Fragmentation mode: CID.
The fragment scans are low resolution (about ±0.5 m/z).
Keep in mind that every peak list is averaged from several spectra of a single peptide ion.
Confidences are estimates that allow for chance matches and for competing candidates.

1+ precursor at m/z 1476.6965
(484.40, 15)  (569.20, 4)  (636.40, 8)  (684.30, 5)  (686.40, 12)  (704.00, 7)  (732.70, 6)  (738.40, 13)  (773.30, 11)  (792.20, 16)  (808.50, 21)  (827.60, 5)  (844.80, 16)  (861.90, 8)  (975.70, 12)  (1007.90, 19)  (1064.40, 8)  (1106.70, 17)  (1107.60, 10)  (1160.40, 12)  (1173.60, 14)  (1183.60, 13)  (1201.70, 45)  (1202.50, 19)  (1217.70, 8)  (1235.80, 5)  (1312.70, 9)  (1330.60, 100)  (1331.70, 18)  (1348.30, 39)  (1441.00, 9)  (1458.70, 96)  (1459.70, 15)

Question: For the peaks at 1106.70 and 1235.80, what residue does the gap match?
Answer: Spacing 129.10 -> glutamate (E), residue mass 129.04.

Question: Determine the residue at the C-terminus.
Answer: Lysine, written K.

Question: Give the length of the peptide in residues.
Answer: 14 residues.

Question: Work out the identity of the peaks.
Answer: 484.40 = y4, 686.40 = y6 or b7-18, 773.30 = y7 or b8-18, 975.70 = b10-18, 1064.40 = b11, 1106.70 = y10, 1107.60 = y10 13C, 1173.60 = a12, 1183.60 = b12-18, 1201.70 = b12, 1202.50 = b12 13C, 1217.70 = y11-18, 1235.80 = y11, 1312.70 = b13-18, 1330.60 = b13, 1331.70 = b13 13C, 1458.70 = p-18

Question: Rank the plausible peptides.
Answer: AVAEVYASSDAHEK
Est. probability: 0.99

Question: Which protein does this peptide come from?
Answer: Catalase-peroxidase (katG, P13029), residues 692 to 705.

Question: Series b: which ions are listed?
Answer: b11, b12 and b13.